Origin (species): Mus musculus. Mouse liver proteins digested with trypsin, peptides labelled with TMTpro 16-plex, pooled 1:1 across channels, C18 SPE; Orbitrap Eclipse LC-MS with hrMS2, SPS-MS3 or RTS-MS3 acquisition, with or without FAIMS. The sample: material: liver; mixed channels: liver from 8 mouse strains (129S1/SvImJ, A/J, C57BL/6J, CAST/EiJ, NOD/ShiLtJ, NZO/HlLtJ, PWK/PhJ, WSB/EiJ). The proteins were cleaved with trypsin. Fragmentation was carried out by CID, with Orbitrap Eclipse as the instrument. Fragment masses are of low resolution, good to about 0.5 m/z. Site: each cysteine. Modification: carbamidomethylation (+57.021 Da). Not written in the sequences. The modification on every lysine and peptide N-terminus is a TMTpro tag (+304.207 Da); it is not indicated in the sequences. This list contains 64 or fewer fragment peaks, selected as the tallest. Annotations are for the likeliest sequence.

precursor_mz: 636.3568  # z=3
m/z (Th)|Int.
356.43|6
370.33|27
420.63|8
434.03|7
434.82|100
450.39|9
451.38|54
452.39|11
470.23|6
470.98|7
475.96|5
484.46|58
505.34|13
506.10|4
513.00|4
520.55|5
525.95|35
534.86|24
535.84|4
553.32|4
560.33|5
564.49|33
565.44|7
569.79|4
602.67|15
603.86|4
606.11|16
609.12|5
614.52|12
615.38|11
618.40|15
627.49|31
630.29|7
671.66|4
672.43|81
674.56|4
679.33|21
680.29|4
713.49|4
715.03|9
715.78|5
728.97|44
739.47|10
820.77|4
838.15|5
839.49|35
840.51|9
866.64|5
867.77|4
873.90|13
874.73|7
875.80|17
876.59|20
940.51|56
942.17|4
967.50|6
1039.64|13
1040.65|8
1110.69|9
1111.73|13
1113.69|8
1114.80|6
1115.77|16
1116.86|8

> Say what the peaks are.
y1 +K at 451.38, y2 +I at 564.49, y3 +D at 679.33, y4 +C at 839.49, y5 +T at 940.51, y5^2 at 470.98, y6 +V at 1039.64, y6^2 at 520.55, b2 +SL at 505.34, b4 +PH at 739.47, b4^2 at 370.33, b5^2 +E at 434.82, b6 +V at 967.50, b6^2 at 484.46, b7^2 +T at 534.86, b9^2 +CD at 672.43, b10^2 +I at 728.97, b7-H2O^2 at 525.95, b8-H2O^2 at 606.11, y1+i at 452.39, y2+i at 565.44, y3+i at 680.29, y4+i at 840.51, y6+i at 1040.65

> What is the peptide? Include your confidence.
SLPHEVTCDIK
Assignment confidence: secure
Lower-ranked matches: none

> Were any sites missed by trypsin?
No.